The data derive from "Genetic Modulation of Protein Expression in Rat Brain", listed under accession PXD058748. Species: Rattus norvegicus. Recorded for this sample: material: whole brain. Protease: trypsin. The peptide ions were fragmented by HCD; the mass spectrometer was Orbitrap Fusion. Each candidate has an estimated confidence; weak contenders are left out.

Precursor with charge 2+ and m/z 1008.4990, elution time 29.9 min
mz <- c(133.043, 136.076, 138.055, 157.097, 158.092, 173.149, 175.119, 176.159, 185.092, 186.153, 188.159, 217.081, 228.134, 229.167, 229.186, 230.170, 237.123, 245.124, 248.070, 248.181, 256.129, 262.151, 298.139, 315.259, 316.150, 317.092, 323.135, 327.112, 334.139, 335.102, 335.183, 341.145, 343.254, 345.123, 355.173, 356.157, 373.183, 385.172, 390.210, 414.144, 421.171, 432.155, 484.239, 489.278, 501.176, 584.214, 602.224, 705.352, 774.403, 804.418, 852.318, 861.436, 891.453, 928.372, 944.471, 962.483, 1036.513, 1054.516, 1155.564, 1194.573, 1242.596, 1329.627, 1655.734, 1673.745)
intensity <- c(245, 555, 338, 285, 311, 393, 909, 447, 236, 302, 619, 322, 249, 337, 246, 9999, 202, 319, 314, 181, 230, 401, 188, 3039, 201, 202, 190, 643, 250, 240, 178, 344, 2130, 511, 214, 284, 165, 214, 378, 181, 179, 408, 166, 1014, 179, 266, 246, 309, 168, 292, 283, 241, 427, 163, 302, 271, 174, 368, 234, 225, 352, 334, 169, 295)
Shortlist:
1. [+229.1629]-LPSC[+57.0215]SSTYSVSEVQSR (0.99)
PTMs: a TMT 6/10/11-plex tag on the N-terminus and carbamidomethylation on C4
Precursor mass error: +0.1 ppm
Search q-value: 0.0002
Protein: Isoform 4 of Gephyrin (Gphn, Q03555-5)
Protein positions: 304-319
Peak labels:
| m/z | ion |
|---|---|
| 133.043 | immonium C(cam) |
| 136.076 | immonium Y |
| 158.092 | y1-17 |
| 175.119 | y1 |
| 230.170 | whole tag |
| 245.124 | y2-17 |
| 262.151 | y2 |
| 298.139 | int(VSE-18) |
| 315.259 | a1 |
| 316.150 | int(VSE) |
| 317.092 | int(SC[+57.0215]S-18) |
| 327.112 | int(PSC[+57.0215]-18) |
| 335.102 | int(SC[+57.0215]S) |
| 343.254 | b1 |
| 345.123 | int(PSC[+57.0215]) |
| 373.183 | y3-17 |
| 390.210 | y3 |
| 432.155 | int(PSC[+57.0215]S) |
| 489.278 | y4 |
| 705.352 | y6 |
| 774.403 | b5 |
| 804.418 | y7 |
| 861.436 | b6 |
| 891.453 | y8 |
| 944.471 | b7-18 |
| 962.483 | b7 |
| 1036.513 | y9-18 |
| 1054.516 | y9 |
| 1155.564 | y10 |
| 1194.573 | b9-18 |
| 1242.596 | y11 |
| 1329.627 | y12 |
| 1655.734 | y15-18 |
| 1673.745 | y15 |